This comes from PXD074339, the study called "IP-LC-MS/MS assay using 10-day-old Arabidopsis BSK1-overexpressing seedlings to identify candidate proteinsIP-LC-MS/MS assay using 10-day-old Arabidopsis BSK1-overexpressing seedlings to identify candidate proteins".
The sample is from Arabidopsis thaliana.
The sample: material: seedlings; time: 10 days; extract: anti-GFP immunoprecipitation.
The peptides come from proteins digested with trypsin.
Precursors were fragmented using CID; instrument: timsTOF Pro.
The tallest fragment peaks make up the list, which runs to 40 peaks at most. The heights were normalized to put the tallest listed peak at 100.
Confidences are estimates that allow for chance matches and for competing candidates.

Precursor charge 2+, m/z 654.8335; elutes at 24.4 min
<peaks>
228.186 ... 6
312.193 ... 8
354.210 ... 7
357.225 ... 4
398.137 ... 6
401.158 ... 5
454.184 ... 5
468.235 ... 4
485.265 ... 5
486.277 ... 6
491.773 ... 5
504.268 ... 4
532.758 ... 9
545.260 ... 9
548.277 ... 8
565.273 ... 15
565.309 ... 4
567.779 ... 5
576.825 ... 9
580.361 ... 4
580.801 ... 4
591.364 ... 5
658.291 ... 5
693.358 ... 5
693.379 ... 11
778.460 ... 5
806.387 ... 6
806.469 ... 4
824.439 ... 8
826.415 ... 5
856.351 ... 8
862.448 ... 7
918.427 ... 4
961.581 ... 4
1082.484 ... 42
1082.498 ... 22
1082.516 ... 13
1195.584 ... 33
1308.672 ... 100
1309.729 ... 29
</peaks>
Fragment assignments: [(565.273, "y5"), (693.358, "y6 +K"), (1082.484, "y9 +EEM"), (1195.584, "y10 +I"), (485.265, "b4"), (806.387, "y7-H2O"), (1308.672, "prec")]
Ranking:
1) LIEEMKSEAMK - 0.99
Modifications: none
Monoisotopic mass: 1307.6465 Da
Precursor mass error: +4.5 ppm
Backbone bonds with an ion: 5 of 10
Precursor neutral mass: 1307.652 Da
Stretches of unproven order: S7-K11